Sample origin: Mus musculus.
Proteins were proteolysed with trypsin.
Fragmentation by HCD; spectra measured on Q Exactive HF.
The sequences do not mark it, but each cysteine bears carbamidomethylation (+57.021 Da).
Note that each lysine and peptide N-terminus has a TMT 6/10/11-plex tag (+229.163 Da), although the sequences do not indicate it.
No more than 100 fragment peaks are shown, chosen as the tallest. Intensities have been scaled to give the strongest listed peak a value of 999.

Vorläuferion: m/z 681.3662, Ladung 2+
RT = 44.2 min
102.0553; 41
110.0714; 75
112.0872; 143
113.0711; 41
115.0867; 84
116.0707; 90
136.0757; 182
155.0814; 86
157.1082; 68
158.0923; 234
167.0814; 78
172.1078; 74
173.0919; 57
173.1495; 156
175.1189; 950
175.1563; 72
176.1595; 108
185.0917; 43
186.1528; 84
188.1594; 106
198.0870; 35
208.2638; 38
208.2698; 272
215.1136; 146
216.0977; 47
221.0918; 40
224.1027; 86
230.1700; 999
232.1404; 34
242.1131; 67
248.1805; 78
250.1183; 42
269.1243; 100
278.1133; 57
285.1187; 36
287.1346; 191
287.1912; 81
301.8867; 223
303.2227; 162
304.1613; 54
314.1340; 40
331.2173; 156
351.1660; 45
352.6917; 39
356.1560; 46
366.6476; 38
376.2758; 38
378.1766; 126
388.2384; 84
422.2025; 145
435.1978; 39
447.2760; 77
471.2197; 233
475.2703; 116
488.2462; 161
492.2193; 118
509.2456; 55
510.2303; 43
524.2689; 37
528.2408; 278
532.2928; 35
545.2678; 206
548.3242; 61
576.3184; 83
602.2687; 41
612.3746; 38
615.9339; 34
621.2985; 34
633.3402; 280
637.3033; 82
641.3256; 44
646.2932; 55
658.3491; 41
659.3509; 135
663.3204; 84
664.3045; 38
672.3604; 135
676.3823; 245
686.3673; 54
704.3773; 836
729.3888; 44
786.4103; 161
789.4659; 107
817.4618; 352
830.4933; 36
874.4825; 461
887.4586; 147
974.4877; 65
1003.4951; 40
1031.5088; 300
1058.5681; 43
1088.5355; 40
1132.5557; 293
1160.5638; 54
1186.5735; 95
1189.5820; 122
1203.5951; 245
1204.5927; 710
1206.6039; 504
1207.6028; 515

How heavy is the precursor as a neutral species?
Multiplying (m/z − 1.00728) by 2 gives a neutral mass of 1360.718 Da.

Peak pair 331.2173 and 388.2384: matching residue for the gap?
The residue matching the gap of 57.0211 is glycine (G), residue mass 57.0215.

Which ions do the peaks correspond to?
102.0553  imm E
112.0872  imm R-NH3
155.0814  internal GP
157.1082  y1-H2O+
158.0923  y1-NH3+
167.0814  internal PS-H2O
175.1189  y1+
185.0917  internal PS
224.1027  internal GPS-H2O
230.1700  whole tag
242.1131  internal GPS
287.1346  y2-NH3+
303.2227  a1+
304.1613  y2+
314.1340  internal PSE
331.2173  b1+
388.2384  b2+
447.2760  a3+
471.2197  y4-NH3+
475.2703  b3+
488.2462  y4+
528.2408  y5-NH3+
545.2678  y5+
548.3242  a4+
576.3184  b4+
633.3402  b5+
641.3256  y6-NH3+
658.3491  y6+
672.3604  parent-H2O++
676.3823  a6+
686.3673  b6-H2O+
704.3773  b6+
729.3888  y7+
786.4103  y8+
789.4659  a7+
817.4618  b7+
874.4825  b8+
887.4586  y9+
974.4877  y10+
1031.5088  y11+
1058.5681  b10+

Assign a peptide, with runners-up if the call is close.
#1 TGSTGALGPSER, probability 0.99